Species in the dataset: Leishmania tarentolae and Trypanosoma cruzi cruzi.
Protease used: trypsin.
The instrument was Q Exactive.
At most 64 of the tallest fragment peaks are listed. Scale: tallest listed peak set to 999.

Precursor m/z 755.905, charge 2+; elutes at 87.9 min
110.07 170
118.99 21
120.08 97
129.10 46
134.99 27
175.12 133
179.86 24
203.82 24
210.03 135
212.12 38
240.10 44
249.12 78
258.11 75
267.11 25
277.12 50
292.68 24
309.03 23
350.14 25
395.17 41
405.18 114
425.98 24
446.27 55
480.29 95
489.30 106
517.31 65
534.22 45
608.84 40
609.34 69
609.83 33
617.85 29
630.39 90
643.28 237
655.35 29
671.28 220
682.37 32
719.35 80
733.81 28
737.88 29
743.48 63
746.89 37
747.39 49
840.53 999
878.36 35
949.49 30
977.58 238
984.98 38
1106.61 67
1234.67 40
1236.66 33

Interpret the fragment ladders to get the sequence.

The precursor has m/z 755.905 and charge 2+, which gives a neutral mass of 1509.795 Da.

y series (read from the C-terminus; start 19.018, water plus a proton):
y1 175.12: +156.10 = R
y? 446.27: +271.15 = a stretch that the mass alone does not identify
y? 517.31: +71.04 = A
y? 630.39: +113.08 = L/I
y? 743.48: +113.09 = L/I
y? 840.53: +97.05 = P
y? 977.58: +137.05 = H
y? 1234.67: +257.09 = a mass that would fit C(+57.02) + P, or E + Q
What remains between the final y ion and the whole peptide (MH+)? 276.13 = a mass that would fit L/I + Y

Start at 1.007 (a proton) and follow the b series from the N-terminus:
b2 277.12: +276.11 = a mass that would fit E + F
b3 405.18: +128.06 = Q
b4 534.22: +129.04 = E
b5 671.28: +137.06 = H

What the steps support is [276.11 Da]QEHPLLA[271.15 Da]R; they leave the rest open. Any L could be I.

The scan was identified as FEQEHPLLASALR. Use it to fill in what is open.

FE accounts for the 276.11 gap (calc. 276.111).
SAL accounts for the 271.15 gap (calc. 271.153).
Whole peptide: calculated 1509.794 Da, measured 1509.795.

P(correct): 99%
Peak annotations: 175.12 -> y1, 446.27 -> y4, 517.31 -> y5, 630.39 -> y6, 743.48 -> y7, 840.53 -> y8, 977.58 -> y9, 489.30 -> y9 2+, 1234.67 -> y11, 617.85 -> y11 2+, 682.37 -> y12 2+, 277.12 -> b2, 405.18 -> b3, 534.22 -> b4, 671.28 -> b5, 480.29 -> y9-H2O 2+, 608.84 -> y11-H2O 2+, 609.34 -> y11-NH3 2+, 249.12 -> a2, 643.28 -> a5, 747.39 -> precursor-NH3 2+, 240.10 -> int EQ-H2O, 258.11 -> int EQ, 267.11 -> int EH, 395.17 -> int QEH, 110.07 -> H immonium, 120.08 -> F immonium